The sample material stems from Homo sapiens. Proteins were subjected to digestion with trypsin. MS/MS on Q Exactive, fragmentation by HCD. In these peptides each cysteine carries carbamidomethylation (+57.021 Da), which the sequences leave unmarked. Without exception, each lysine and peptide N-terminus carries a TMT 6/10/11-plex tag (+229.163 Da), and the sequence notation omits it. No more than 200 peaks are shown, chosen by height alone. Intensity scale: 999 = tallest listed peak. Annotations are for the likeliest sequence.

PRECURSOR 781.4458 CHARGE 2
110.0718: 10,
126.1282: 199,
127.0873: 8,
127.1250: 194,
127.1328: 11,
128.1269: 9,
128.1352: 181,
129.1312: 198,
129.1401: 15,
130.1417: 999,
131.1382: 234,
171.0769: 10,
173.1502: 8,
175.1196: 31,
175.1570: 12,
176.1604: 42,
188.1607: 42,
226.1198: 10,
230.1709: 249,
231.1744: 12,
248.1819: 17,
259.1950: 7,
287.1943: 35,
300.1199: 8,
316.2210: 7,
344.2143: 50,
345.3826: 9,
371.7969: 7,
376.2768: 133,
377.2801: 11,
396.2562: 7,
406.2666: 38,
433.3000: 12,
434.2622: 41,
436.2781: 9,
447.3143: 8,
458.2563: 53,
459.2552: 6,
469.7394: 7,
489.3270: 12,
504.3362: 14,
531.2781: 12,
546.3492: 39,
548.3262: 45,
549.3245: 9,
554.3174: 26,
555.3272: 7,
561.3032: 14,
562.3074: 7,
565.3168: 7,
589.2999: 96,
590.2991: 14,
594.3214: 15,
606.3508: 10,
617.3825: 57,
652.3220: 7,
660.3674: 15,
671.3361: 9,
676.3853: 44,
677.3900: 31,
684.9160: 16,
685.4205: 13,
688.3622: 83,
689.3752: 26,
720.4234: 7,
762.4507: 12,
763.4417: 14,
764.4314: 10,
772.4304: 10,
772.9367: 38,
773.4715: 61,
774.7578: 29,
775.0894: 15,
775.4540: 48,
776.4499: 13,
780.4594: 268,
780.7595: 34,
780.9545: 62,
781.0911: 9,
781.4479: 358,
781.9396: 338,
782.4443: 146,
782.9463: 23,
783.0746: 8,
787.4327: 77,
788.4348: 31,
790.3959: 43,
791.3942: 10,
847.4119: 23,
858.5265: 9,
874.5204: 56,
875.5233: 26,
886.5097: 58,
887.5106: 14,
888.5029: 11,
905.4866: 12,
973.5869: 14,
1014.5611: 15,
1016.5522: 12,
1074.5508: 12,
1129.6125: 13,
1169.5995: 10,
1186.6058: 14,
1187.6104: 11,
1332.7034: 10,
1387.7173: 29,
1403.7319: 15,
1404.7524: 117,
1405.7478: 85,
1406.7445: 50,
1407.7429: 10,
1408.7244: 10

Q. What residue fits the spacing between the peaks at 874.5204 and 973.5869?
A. The spacing of 99.0665 matches valine (V), whose residue mass is 99.0684.

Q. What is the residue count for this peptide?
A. The peptide has 10 residues.

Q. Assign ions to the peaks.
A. 126.1282 tag reporter; 127.1250 tag reporter; 127.1328 tag reporter; 128.1269 tag reporter; 128.1352 tag reporter; 129.1312 tag reporter; 129.1401 tag reporter; 130.1417 tag reporter; 131.1382 tag reporter; 230.1709 tag ion; 231.1744 tag ion iso1; 316.2210 a1; 344.2143 b1; 376.2768 y1; 377.2801 y1 iso1; 458.2563 b2; 459.2552 b2 iso1; 548.3262 y3; 549.3245 y3 iso1; 561.3032 a3; 562.3074 a3 iso1; 589.2999 b3; 590.2991 b3 iso1; 660.3674 a4; 671.3361 b4-NH3; 676.3853 y4; 677.3900 y4 iso1; 688.3622 b4; 772.4304 prec-H2O 2+; 772.9367 prec-NH3 2+; 775.4540 y5; 781.4479 prec 2+; 787.4327 b5; 788.4348 b5 iso1; 874.5204 y6; 875.5233 y6 iso1; 886.5097 b6; 887.5106 b6 iso1; 973.5869 y7; 1014.5611 b7; 1186.6058 b9; 1187.6104 b9 iso1

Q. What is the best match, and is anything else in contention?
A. NNMVVVQGDK
Reliability: very strong
Alternative assignments: -